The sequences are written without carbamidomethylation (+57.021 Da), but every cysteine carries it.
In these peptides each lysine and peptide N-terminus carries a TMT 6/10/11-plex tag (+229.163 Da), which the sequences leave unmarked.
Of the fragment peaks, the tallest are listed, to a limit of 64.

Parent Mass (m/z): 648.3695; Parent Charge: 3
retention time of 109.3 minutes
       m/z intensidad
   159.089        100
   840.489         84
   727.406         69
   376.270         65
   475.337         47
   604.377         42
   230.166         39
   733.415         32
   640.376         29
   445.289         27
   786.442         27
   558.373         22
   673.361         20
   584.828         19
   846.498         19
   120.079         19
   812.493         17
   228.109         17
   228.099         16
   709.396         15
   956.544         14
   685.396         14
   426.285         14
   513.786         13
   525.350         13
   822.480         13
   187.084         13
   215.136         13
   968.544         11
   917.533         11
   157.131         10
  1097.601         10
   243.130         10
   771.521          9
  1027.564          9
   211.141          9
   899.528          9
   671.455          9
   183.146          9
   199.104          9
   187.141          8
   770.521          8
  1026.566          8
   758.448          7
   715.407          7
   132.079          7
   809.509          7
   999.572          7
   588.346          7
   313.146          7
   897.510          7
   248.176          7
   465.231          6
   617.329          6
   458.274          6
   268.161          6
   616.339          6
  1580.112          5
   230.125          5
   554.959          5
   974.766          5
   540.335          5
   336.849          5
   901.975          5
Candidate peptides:
1. PVVDSLWALEEVK [0.99]
PTMs: only the fixed ones
Formula: C85[13C]8H149N17[15N]2O25
Theoretical neutral mass: 1942.1181 Da
Error: -16.2 ppm
Share of listed intensity explained: 61%
Cleavages seen: 11 of 12
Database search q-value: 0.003
Observed mass: 1942.087 Da
Order not shown by the fragments: P1-V2
Ions assigned: 159.089 immonium W | 840.489 b6 | 727.406 b5 | 376.270 y1 | 475.337 y2 | 604.377 y3 | 230.166 cleaved tag | 733.415 y4 | 640.376 b4 | 846.498 y5 | 812.493 a6 | 709.396 b5-H2O | 426.285 b2 | 525.350 b3 | 822.480 b6-H2O | 215.136 internal LE-CO | 917.533 y6 | 1097.601 b8 | 243.130 internal LE | 1027.564 b7 isotope | 899.528 y6-H2O | 1026.566 b7 | 715.407 y4-H2O

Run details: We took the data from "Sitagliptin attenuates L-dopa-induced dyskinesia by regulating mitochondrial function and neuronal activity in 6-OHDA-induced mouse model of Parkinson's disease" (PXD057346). The biological source of the sample is Mus musculus. Experimental condition: run type: fraction series; material: striatum; mixed conditions: vehicle + L-dopa and sitagliptin + L-dopa; fraction: fraction 05. The proteins underwent trypsin digestion. The instrument was Orbitrap Exploris 240, and the fragmentation method was HCD.